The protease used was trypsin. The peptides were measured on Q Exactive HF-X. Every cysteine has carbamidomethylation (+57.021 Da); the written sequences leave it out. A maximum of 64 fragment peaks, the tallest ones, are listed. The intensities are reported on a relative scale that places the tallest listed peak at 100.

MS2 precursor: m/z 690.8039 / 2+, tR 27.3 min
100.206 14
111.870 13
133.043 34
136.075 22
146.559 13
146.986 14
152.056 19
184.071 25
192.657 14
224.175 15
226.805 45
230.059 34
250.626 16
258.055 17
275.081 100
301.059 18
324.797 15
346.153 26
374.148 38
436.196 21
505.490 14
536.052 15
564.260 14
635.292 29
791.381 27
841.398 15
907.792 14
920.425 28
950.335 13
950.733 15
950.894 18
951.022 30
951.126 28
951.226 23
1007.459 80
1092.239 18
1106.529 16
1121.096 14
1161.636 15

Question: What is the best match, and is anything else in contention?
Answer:
#1 CNVSEGVAQCTR	very strong

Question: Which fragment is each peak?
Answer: 436.20 (y3), 564.26 (y4), 635.29 (y5), 791.38 (y7), 920.43 (y8), 1007.46 (y9), 1106.53 (y10), 275.08 (b2), 374.15 (b3), 258.06 (b2-NH3), 133.04 (a1), 346.15 (a3)

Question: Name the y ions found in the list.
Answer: y3, y4, y5, y7, y8, y9 and y10.

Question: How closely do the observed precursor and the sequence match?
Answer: We calculate m/z 690.8034, so the error is +0.8 ppm.

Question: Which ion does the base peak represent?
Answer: The ion b2 gives the peak at m/z 275.081; it corresponds to the first 2 residues (CN), charge 1+.

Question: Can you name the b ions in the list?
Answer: b2 and b3.